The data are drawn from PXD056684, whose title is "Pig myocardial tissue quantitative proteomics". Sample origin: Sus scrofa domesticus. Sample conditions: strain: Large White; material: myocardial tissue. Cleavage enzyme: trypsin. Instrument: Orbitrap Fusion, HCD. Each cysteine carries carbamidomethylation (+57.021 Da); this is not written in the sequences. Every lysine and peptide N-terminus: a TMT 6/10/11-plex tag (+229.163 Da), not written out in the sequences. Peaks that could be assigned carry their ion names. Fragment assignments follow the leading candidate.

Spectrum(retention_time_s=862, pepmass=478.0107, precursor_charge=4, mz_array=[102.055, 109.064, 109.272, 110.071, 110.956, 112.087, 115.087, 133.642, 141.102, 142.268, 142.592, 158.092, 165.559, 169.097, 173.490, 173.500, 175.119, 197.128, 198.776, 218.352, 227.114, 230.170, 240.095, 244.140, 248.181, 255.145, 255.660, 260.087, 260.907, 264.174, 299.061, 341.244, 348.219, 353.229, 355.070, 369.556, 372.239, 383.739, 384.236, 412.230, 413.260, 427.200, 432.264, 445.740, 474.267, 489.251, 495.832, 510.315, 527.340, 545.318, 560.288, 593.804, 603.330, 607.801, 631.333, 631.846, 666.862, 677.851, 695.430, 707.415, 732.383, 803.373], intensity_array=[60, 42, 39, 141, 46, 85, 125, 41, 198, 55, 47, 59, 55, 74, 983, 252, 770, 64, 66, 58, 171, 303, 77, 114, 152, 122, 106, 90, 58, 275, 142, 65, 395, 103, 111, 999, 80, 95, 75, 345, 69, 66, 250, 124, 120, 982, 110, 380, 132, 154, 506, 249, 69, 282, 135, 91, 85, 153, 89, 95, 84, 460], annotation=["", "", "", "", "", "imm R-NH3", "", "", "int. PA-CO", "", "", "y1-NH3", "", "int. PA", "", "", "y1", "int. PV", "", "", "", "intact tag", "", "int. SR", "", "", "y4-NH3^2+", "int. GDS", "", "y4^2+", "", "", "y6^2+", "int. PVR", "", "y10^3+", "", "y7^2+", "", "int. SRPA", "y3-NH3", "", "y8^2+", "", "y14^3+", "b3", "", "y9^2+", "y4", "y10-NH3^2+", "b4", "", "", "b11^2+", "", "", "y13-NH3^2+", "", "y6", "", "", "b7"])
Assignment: SGDAAGDSRPAPAPVRR, 99%
Mods: only the fixed ones
Formula: C76[13C]4H134N27[15N]O26
Error: +0.4 ppm
Matched intensity: 64%
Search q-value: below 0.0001
Stretches of unproven order: S1-D3, A5-D7, P12-A13, P14-R16